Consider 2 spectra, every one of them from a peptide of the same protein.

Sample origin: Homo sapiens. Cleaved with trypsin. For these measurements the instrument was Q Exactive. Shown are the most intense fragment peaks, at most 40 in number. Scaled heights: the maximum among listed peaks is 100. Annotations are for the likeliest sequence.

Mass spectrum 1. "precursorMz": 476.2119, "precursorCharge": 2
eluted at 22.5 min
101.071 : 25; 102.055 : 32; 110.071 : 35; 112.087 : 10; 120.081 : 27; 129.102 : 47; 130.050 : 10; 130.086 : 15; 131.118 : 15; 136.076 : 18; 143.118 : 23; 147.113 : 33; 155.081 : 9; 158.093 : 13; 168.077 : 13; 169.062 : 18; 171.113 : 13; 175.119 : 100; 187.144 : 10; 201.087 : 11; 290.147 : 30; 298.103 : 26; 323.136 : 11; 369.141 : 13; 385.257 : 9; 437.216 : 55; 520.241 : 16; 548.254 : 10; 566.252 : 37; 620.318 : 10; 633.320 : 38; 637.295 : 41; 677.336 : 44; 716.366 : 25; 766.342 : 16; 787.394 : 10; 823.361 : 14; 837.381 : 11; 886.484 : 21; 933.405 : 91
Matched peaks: 101.071 a1, 102.055 imm(E), 112.087 imm(R-NH3), 120.081 imm(F), 158.093 a2, 168.077 b2-H2O, 169.062 b2-NH3, 175.119 y1, 201.087 EA internal, 290.147 y2, 298.103 b3-NH3, 369.141 b4-NH3, 437.216 y3, 548.254 y4-H2O, 566.252 y4, 637.295 y5, 766.342 y6, 823.361 y7
First choice: QGEAEFN(+0.98)R
Posterior probability: 99%

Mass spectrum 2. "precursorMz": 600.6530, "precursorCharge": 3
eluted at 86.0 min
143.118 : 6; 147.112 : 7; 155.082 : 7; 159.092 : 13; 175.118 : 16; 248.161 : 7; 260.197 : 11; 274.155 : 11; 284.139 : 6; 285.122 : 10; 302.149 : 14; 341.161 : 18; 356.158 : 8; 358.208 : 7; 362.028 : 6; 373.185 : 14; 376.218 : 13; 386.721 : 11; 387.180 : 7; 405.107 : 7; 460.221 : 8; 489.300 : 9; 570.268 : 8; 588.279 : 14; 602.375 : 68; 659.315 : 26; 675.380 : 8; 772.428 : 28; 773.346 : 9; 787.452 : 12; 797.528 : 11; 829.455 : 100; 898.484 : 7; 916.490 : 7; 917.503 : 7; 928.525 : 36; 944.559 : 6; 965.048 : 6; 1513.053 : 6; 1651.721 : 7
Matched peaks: 147.112 y1, 155.082 b1, 159.092 imm(W), 248.161 y2, 274.155 a2, 284.139 b2-H2O, 285.122 b2-NH3, 302.149 b2, 341.161 GPW internal, 356.158 b3-NH3, 358.208 y3-H2O, 373.185 b3, 376.218 y3, 386.721 y6 2+, 460.221 b4, 489.300 y4, 570.268 b5-H2O, 588.279 b5, 659.315 b6, 675.380 y5, 772.428 y6, 773.346 b7, 829.455 y7, 928.525 y8
First choice: (+26.02)-QFASQANVVGPWIQTK
Posterior probability: 90%

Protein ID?
Alpha-actinin-4 (ACTN4, O43707).

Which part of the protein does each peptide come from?
QFASQANVVGPWIQTK (653-668), QGEAEFNR (806-813).

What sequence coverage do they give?
Coverage = 24/911 residues = 3%.